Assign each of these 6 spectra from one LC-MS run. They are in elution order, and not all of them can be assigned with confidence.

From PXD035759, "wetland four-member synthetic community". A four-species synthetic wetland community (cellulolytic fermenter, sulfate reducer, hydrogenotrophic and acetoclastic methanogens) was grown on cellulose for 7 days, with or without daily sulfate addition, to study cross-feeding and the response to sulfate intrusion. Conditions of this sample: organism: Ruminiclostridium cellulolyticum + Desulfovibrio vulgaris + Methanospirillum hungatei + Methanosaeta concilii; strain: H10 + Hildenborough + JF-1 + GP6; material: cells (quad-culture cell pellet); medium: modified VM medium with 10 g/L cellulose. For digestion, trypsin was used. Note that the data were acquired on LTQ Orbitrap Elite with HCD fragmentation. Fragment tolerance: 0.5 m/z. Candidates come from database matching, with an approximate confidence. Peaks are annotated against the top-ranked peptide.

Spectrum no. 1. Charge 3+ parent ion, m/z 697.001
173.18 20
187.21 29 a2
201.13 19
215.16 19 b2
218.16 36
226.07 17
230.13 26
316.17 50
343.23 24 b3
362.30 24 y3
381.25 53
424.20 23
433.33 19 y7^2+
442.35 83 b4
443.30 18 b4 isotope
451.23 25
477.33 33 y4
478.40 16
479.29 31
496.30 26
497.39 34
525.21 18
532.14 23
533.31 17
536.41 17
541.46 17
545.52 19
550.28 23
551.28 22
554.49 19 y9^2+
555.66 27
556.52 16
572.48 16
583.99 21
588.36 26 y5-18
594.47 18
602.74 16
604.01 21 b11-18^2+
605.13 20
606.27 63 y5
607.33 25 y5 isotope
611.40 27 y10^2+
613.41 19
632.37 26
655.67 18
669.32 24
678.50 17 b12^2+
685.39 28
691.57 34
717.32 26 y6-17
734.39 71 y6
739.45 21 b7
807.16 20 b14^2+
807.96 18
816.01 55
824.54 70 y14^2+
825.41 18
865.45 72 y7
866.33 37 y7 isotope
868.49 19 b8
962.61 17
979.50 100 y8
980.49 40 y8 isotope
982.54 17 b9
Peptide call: ITKVPAEENQNMQQ(deam)DTNK, 75% / ITKVPAEENQNMQ(deam)QDTNK, 15%

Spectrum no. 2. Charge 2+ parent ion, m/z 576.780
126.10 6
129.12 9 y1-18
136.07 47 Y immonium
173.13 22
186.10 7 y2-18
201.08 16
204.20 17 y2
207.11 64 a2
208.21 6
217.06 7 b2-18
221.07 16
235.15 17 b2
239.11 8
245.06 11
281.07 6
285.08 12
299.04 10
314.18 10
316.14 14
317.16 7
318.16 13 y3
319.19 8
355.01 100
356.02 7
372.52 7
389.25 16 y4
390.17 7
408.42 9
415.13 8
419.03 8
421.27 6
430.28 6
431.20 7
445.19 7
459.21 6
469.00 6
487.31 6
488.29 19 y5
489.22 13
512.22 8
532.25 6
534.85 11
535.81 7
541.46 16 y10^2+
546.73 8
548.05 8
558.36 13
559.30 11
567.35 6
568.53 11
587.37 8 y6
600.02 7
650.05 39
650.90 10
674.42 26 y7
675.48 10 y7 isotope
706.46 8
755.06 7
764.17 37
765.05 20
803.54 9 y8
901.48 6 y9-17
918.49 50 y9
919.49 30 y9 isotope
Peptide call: AYDQ(deam)SVVANGK, 95%

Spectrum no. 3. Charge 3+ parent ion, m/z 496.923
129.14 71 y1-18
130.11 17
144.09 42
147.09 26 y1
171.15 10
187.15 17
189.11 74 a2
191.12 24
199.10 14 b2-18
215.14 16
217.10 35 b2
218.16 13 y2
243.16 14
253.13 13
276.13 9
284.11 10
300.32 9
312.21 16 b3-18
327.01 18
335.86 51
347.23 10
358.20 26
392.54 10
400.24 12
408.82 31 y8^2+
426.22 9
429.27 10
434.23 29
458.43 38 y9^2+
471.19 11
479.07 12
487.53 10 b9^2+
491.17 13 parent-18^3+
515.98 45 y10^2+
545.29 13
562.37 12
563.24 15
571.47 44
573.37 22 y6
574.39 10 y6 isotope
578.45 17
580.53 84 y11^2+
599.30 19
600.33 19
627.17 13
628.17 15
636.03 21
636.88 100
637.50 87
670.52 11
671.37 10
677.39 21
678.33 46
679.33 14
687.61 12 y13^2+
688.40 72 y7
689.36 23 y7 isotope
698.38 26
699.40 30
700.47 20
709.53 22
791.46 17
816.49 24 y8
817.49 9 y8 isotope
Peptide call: DTLEN(deam)VKDGLNAAK, 95%

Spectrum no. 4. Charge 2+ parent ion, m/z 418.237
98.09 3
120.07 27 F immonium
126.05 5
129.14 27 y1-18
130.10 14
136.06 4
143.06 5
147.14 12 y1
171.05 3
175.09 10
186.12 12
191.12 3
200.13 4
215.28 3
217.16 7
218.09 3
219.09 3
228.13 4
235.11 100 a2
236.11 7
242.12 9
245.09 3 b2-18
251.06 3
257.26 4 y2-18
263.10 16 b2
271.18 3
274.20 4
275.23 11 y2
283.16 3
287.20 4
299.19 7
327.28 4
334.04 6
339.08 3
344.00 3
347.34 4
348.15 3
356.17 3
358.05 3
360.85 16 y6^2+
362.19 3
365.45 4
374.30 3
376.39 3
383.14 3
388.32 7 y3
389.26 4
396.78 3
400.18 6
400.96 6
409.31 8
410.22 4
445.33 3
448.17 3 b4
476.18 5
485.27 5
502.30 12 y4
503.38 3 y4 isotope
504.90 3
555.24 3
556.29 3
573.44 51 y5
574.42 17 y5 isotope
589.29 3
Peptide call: DFANLKK, 99%

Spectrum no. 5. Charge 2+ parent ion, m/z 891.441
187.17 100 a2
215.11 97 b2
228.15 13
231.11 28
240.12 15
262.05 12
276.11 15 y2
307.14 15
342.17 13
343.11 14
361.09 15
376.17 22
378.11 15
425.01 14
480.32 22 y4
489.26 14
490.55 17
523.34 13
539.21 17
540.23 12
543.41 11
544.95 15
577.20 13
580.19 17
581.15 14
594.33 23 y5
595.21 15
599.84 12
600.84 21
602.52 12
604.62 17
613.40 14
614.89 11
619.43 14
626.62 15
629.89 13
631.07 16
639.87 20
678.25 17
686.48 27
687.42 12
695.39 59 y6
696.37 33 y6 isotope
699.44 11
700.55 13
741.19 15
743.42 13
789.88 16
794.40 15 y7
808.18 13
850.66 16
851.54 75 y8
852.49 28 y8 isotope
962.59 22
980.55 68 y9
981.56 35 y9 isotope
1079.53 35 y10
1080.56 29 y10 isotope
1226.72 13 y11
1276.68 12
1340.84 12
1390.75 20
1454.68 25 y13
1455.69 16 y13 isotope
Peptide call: TLINNM(ox)VEGVTNGFQ(deam)K, 98%

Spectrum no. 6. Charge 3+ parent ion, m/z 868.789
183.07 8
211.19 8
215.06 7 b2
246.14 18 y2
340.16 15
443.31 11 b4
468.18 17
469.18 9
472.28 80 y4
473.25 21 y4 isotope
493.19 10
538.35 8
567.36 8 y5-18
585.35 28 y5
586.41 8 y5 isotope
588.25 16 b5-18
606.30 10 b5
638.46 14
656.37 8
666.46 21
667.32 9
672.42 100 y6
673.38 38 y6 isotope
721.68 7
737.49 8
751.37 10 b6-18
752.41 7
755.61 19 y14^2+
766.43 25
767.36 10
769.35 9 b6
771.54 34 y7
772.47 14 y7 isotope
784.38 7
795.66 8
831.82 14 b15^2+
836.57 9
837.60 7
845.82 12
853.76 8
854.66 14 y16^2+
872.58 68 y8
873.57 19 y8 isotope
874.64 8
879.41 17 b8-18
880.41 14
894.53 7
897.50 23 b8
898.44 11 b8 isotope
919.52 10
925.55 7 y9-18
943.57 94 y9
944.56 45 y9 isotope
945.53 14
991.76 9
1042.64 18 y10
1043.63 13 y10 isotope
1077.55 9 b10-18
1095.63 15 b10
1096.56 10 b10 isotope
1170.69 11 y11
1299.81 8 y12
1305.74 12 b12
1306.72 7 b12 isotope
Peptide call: LTIDYYGAPTPIQ(deam)QVATVSIPEAR, 80% / LTIDYYGAPTPIQQ(deam)VATVSIPEAR, 15%